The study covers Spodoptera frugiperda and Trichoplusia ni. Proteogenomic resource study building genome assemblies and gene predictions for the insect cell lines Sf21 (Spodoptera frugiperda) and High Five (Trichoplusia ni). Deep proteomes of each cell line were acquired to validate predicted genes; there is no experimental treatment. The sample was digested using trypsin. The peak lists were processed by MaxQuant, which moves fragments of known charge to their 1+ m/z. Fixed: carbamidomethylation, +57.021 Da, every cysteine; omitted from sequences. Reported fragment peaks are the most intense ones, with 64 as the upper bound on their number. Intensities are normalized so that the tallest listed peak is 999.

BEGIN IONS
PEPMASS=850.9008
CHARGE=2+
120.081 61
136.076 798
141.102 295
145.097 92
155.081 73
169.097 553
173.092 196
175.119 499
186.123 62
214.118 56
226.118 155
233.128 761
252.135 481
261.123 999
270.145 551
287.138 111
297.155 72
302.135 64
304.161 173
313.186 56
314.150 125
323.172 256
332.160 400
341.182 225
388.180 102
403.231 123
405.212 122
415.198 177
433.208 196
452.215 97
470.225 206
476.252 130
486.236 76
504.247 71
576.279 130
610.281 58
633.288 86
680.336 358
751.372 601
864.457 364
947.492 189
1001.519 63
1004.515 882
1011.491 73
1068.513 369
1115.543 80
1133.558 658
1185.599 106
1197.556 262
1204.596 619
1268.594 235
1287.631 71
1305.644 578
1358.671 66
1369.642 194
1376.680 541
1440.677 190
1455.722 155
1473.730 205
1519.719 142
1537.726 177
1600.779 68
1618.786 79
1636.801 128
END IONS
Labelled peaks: 175.12 y1 +R; 304.16 y2 +E; 403.23 y3 +V; 680.34 y5 +SW[+3.9949]; 751.37 y6 +A; 864.46 y7 +I; 1011.49 y8 +M[+15.9949]; 1068.51 y9 +G; 1197.56 y10 +E; 1268.59 y11 +A; 1369.64 y12 +T; 1440.68 y13 +A; 1537.73 y14 +P; 261.12 b2 +YP; 332.16 b3 +A; 433.21 b4 +T; 504.25 b5 +A; 633.29 b6 +E; 287.14 y2-NH3; 576.28 y4-NH3; 947.49 y8-CH4SO; 1004.52 y9-CH4SO; 1133.56 y10-CH4SO; 1204.60 y11-CH4SO; 1305.64 y12-CH4SO; 1376.68 y13-CH4SO; 1473.73 y14-CH4SO; 1519.72 y14-H2O; 314.15 b3-H2O; 415.20 b4-H2O; 486.24 b5-H2O; 233.13 a2; 405.21 a4; 476.25 a5; 141.10 int PA-CO; 145.10 int AT-CO; 155.08 int AT-H2O; 169.10 int PA; 173.09 int AT; 252.14 int PAT-H2O; 270.15 int PAT; 302.14 int TAE; 341.18 int PATA; 470.23 int PATAE; 136.08 Y immonium
Putative IDs: {"YPATAEGM[+15.9949]IASW[+3.9949]VER": "90%"}
PTMs: oxidation on M8 and oxidation to kynurenine on W12 | Formula: C74H113N19O25S | Precursor mass error: -0.3 ppm | Share of listed intensity explained: 89% | Bond coverage: 13 of 14 | Precursor neutral mass: 1699.787 Da | Order not fixed by the main ion series: S11-W12